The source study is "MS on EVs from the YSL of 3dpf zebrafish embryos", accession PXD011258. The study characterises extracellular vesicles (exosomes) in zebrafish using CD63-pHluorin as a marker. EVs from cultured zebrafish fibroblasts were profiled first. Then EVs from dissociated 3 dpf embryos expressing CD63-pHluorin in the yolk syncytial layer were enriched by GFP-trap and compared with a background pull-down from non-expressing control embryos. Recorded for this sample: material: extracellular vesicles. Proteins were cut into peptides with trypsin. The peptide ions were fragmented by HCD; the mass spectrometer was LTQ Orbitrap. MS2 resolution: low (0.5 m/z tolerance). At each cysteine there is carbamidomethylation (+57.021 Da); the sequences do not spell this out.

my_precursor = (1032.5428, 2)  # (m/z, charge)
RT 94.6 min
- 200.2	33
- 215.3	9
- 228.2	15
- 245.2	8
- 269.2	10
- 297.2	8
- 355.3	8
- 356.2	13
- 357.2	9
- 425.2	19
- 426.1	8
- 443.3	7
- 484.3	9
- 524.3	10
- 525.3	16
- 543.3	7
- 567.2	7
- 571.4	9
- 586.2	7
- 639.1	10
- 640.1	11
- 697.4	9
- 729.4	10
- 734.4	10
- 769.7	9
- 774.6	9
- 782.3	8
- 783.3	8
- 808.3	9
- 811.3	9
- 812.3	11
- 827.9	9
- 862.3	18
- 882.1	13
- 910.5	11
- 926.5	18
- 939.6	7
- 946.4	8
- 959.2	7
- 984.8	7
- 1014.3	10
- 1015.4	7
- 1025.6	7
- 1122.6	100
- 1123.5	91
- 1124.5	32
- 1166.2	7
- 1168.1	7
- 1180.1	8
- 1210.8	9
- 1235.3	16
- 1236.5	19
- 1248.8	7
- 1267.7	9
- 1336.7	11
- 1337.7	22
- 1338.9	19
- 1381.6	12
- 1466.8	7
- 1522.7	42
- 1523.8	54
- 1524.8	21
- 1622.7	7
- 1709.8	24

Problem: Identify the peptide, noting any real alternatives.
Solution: NIQSVGETLPYQYSPVLR [firm]

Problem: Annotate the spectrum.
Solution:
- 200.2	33 [a2+]
- 215.3	9 [n/a]
- 228.2	15 [b2+]
- 245.2	8 [n/a]
- 269.2	10 [n/a]
- 297.2	8 [n/a]
- 355.3	8 [n/a]
- 356.2	13 [b3+]
- 357.2	9 [n/a]
- 425.2	19 [b4-H2O+]
- 426.1	8 [n/a]
- 443.3	7 [b4+]
- 484.3	9 [y4+]
- 524.3	10 [b5-H2O+]
- 525.3	16 [b5-NH3+]
- 543.3	7 [n/a]
- 567.2	7 [n/a]
- 571.4	9 [y5+]
- 586.2	7 [n/a]
- 639.1	10 [n/a]
- 640.1	11 [n/a]
- 697.4	9 [n/a]
- 729.4	10 [n/a]
- 734.4	10 [y6+]
- 769.7	9 [n/a]
- 774.6	9 [n/a]
- 782.3	8 [n/a]
- 783.3	8 [n/a]
- 808.3	9 [n/a]
- 811.3	9 [b8-H2O+ or y14++]
- 812.3	11 [b8-NH3+]
- 827.9	9 [n/a]
- 862.3	18 [y7+]
- 882.1	13 [n/a]
- 910.5	11 [n/a]
- 926.5	18 [n/a]
- 939.6	7 [n/a]
- 946.4	8 [n/a]
- 959.2	7 [n/a]
- 984.8	7 [n/a]
- 1014.3	10 [n/a]
- 1015.4	7 [n/a]
- 1025.6	7 [y8+]
- 1122.6	100 [y9+]
- 1123.5	91 [n/a]
- 1124.5	32 [n/a]
- 1166.2	7 [n/a]
- 1168.1	7 [n/a]
- 1180.1	8 [n/a]
- 1210.8	9 [n/a]
- 1235.3	16 [n/a]
- 1236.5	19 [n/a]
- 1248.8	7 [n/a]
- 1267.7	9 [n/a]
- 1336.7	11 [y11+]
- 1337.7	22 [n/a]
- 1338.9	19 [n/a]
- 1381.6	12 [n/a]
- 1466.8	7 [n/a]
- 1522.7	42 [y13+]
- 1523.8	54 [n/a]
- 1524.8	21 [n/a]
- 1622.7	7 [n/a]
- 1709.8	24 [n/a]

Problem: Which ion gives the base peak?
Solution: Ion y9+ is the peak at m/z 1122.6: the last 9 residues (PYQYSPVLR), charge 1+.

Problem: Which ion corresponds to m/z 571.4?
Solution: m/z 571.4: y5+, the last 5 residues (SPVLR), charge 1+.